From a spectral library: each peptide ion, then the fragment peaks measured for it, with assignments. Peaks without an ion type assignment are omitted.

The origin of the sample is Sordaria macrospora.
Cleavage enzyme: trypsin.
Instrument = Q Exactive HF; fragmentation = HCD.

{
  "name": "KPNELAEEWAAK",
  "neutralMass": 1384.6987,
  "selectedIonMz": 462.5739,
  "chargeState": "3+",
  "mz_values": [102.056, 129.103, 130.087, 147.114, 159.092, 218.150, 289.187, 341.145, 469.241, 475.264, 582.328, 604.311],
  "intensity_values": [23, 95, 34, 42, 89, 83, 86, 44, 100, 44, 33, 38],
  "annotation": ["imm(E)", "y1-H2O", "y1-NH3", "y1", "imm(W)", "y2", "y3", "internal-PNE", "b4", "y4", "b5", "y5"]
}
Estimated probability: 99%

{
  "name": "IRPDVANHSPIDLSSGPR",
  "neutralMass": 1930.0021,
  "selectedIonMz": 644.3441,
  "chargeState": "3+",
  "mz_values": [183.150, 211.145, 225.098, 253.166, 255.145, 270.192, 312.166, 326.171, 399.200, 416.223, 452.245, 482.271, 487.243, 495.761, 503.256, 581.339, 616.342, 652.374, 731.373, 738.423, 766.422, 844.445, 903.474, 923.480, 941.507, 990.500, 1028.535],
  "intensity_values": [13, 4, 4, 21, 4, 10, 3, 8, 2, 3, 3, 17, 2, 3, 9, 7, 27, 12, 28, 3, 71, 12, 4, 2, 100, 7, 23],
  "annotation": ["internal-PI-CO", "internal-PI", "internal-HS", "b2-NH3", "y2-NH3", "b2", "y3-NH3", "internal-PID", "y4-NH3", "y4", "b8(2+)", "b4", "b9-NH3(2+)", "b9(2+)", "y5", "b5", "y6", "b6", "y7", "a7", "b7", "y8", "b8", "y9-H2O", "y9", "b9", "y10"]
}
Estimated probability: 99%

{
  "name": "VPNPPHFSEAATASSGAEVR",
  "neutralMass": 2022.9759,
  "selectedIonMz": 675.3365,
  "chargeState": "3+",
  "mz_values": [158.093, 169.134, 175.119, 197.129, 228.099, 246.110, 274.188, 408.226, 531.285, 618.321, 705.354, 776.393, 877.442, 1147.552],
  "intensity_values": [29, 13, 81, 17, 41, 22, 30, 18, 31, 50, 100, 60, 41, 13],
  "annotation": ["y1-NH3", "a2", "y1", "b2", "internal-ASS-H2O", "internal-ASS", "y2", "b4", "y5", "y6", "y7", "y8", "y9", "b11"]
}
Estimated probability: 99%

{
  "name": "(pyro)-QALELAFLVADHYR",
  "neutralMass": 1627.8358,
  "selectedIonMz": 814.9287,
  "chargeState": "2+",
  "mz_values": [243.134, 296.161, 425.203, 475.240, 538.289, 609.326, 661.306, 760.377, 873.455, 1020.525, 1091.557],
  "intensity_values": [67, 25, 88, 62, 61, 27, 31, 50, 59, 100, 30],
  "annotation": ["internal-LE", "b3", "b4", "y3", "b5", "b6", "y5", "y6", "y7", "y8", "y9"]
}
Estimated probability: 99%